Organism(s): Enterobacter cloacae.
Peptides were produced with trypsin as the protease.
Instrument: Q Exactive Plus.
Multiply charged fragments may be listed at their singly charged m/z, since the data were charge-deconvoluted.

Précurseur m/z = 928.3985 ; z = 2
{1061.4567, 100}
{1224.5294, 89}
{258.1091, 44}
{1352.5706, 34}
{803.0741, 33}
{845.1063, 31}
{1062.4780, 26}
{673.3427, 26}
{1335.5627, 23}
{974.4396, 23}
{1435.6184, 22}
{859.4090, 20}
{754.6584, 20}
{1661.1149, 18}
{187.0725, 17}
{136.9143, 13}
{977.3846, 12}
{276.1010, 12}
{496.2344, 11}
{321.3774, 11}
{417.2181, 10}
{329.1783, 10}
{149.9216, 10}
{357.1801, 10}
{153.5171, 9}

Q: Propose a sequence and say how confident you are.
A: GEAVM[Oxidation]QYSDADQQQNR
Probability correct: 99%
Other possibilities: -

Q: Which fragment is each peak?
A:
417.22: y3+
673.34: y5+
859.41: y7+
974.44: y8+
1061.46: y9+
1224.53: y10+
1352.57: y11+
187.07: b2+
258.11: b3+
357.18: b4+
1335.56: y11-NH3+
1435.62: y12-CH4SO+
329.18: a4+
276.10: internal M[Oxidation]Q

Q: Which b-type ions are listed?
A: b2, b3 and b4.

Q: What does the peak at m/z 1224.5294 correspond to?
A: Assignment for m/z 1224.5294: y10+, i.e. the last 10 residues (YSDADQQQNR), charge 1+.

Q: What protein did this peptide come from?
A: tRNA 5-methylaminomethyl-2-thiouridine biosynthesis bifunctional protein MnmC (mnmC, A0A7H8UHX3), residues 523 to 538.